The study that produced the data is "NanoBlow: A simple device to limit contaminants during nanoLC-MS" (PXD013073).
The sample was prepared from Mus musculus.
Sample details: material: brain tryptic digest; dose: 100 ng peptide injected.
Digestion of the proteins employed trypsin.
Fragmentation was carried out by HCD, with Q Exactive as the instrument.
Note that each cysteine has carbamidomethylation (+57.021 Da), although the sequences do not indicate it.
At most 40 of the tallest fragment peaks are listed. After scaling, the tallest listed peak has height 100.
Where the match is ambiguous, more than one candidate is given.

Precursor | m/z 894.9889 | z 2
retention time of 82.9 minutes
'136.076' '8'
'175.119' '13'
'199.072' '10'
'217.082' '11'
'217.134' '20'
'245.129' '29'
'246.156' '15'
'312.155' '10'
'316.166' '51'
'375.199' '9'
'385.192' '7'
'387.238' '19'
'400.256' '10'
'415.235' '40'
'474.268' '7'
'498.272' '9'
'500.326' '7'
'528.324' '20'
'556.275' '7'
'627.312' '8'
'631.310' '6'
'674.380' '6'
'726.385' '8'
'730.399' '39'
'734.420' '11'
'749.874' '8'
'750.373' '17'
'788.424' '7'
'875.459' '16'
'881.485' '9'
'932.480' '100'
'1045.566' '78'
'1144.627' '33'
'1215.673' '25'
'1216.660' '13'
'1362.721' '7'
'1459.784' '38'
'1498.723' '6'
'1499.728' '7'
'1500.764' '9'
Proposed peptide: ESIPFAVIGSNTVVEAR 99%
Modifications: none; Molecular formula: C79H129N21O26; Intensity explained: 77%; Backbone bonds with an ion: 13 of 16; Protein match: Septin-4 (Septin4, P28661); Organism: Mus musculus; Measured neutral mass: 1787.963 Da
Explained peaks: 175.119 = y1, 199.072 = b2-H2O, 217.082 = b2, 217.134 = internal-PF-CO, 245.129 = internal-PF, 246.156 = y2, 312.155 = b3-H2O, 316.166 = internal-PFA, 375.199 = y3, 415.235 = internal-PFAV, 474.268 = y4, 556.275 = b5-H2O, 627.312 = b6-H2O, 674.380 = y6, 726.385 = b7-H2O, 730.399 = y14 2+, 788.424 = y7, 875.459 = y8, 932.480 = y9, 1045.566 = y10, 1144.627 = y11, 1215.673 = y12, 1459.784 = y14